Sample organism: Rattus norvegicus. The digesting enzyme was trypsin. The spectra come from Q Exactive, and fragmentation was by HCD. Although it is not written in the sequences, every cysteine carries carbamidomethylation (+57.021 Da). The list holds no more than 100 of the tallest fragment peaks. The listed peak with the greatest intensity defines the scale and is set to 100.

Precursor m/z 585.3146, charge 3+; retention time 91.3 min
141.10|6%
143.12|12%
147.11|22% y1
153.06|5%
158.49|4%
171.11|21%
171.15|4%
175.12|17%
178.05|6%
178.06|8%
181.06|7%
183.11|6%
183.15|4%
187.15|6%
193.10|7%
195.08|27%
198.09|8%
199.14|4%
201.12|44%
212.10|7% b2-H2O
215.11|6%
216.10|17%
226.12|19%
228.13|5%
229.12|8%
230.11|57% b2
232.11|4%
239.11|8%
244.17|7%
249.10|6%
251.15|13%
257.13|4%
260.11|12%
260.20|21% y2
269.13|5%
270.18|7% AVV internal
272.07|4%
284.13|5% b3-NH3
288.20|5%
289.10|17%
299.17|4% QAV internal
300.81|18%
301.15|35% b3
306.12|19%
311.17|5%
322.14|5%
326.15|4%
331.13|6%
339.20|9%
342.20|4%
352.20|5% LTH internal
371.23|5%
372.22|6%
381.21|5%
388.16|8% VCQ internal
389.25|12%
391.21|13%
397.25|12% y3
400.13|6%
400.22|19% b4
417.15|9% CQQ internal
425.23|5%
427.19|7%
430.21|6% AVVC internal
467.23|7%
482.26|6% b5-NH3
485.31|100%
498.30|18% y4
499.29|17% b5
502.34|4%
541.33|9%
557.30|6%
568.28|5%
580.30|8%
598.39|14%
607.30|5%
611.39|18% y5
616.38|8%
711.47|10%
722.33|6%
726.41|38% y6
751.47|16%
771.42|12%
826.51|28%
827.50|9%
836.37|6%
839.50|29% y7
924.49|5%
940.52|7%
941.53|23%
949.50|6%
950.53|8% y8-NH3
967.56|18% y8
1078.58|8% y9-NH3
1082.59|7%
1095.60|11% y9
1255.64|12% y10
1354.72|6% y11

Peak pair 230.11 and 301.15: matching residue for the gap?
Difference 71.04, in line with alanine (A) (residue mass 71.04).

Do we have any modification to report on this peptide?
No.

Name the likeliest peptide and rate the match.
TQAVVCQQLDLTHLK (99%)

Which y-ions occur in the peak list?
y1, y2, y3, y4, y5, y6, y7, y8, y9, y10 and y11.